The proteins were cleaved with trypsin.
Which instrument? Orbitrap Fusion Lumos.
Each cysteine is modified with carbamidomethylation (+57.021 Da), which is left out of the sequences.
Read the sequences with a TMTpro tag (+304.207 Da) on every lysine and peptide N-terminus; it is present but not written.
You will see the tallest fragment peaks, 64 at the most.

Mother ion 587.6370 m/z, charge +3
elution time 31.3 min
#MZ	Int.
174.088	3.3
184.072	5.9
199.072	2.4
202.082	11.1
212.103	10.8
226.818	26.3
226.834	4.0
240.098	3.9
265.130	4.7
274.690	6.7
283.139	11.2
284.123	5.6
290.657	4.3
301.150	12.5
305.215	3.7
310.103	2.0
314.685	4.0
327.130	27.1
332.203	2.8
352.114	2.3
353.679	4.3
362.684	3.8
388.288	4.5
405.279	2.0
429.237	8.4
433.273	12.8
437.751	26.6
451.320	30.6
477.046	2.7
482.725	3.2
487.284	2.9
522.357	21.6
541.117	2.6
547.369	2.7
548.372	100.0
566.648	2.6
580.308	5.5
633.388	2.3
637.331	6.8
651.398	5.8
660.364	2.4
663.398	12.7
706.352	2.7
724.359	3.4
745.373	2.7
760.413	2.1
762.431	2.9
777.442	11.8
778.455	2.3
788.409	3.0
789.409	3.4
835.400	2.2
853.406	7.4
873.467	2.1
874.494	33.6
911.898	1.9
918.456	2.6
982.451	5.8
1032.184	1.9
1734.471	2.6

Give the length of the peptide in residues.
It contains 10 residues.

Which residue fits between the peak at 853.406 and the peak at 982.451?
The distance between the peaks is 129.045, which fits the residue mass of glutamate (E), 129.043.

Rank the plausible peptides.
{"QM[+15.9949]GSEEQEAK": 0.99}

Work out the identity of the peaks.
305.22 is cleaved tag; 405.28 is a1; 433.27 is b1; 451.32 is y1; 522.36 is y2; 580.31 is b2; 633.39 is y3-H2O; 637.33 is b3; 651.40 is y3; 660.36 is b4-CH4SO; 706.35 is b4-H2O; 724.36 is b4; 762.43 is y4-NH3; 789.41 is b5-CH4SO; 835.40 is b5-H2O; 853.41 is b5; 982.45 is b6

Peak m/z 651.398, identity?
The peak at m/z 651.398 is assigned to y3, which represents the last 3 residues (EAK), charge 1+.

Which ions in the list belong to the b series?
b1, b2, b3, b4, b5 and b6.